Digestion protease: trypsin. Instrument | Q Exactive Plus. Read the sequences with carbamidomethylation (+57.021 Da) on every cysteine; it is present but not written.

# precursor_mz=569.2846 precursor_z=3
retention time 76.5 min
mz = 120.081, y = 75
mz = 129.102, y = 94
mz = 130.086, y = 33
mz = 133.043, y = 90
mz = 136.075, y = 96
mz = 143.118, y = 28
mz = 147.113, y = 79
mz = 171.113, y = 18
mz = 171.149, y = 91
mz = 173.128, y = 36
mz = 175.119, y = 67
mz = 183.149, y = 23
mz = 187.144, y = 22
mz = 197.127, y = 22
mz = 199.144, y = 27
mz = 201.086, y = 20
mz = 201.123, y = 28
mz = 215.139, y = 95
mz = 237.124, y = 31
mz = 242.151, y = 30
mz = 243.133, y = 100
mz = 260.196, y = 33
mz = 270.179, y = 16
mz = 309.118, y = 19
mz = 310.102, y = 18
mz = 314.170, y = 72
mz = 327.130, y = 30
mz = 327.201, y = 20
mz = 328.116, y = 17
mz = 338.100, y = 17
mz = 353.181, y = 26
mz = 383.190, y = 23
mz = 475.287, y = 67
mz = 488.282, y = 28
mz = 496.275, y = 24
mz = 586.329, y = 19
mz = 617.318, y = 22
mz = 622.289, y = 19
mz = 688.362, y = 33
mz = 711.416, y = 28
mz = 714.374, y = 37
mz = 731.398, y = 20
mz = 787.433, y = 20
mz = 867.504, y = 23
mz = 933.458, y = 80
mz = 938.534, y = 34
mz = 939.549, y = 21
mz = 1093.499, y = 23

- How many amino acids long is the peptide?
  The peptide has 15 residues.

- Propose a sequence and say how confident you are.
  LEAVSLCSDQQSQLK - firm, 99%

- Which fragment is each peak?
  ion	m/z
y1	147.113
y2	260.196
y4	475.287
y6	731.398
y8	933.458
y9	1093.499
b2	243.133
b3	314.170
y1-18	129.102
y1-17	130.086
y6-17	714.374
a2	215.139
C(cam) immonium	133.043

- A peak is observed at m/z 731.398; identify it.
  The peak at m/z 731.398 comes from y6, that is, the last 6 residues (QQSQLK), charge 1+.